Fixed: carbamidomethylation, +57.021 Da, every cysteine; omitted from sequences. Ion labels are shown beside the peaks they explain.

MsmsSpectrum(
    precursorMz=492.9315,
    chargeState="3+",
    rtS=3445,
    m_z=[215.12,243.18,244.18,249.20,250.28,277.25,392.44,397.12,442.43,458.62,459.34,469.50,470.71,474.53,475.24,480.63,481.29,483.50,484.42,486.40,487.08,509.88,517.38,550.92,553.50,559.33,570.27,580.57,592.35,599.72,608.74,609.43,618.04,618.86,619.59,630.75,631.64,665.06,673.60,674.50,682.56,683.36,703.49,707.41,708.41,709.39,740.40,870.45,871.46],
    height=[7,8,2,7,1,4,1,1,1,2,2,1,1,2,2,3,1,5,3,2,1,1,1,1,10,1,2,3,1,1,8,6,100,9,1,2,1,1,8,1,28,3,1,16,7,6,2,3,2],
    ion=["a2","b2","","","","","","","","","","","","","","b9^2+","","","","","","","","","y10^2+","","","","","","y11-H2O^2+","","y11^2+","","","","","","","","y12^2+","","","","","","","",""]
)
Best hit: LEESTTLADKLEK, secure, 98%
Mods: none | Chemical formula: C63H109N15O25 | Bonds covered: 4 of 12 | Protein: Myosin heavy chain, non-muscle (CGI_10008717, K1QXX7) | Location: 1172-1184 | Protein's organism: Magallana gigas | Order not fixed by the main ion series: S4-D9, K10-K13

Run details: Taxonomy: Magallana gigas. The sample: material: gill mitochondria; extract: phosphoprotein-enriched mitochondrial proteins. The peptides come from proteins digested with trypsin. The method of fragmentation was CID. Fragments were measured at unit resolution, so match them within 0.5 m/z.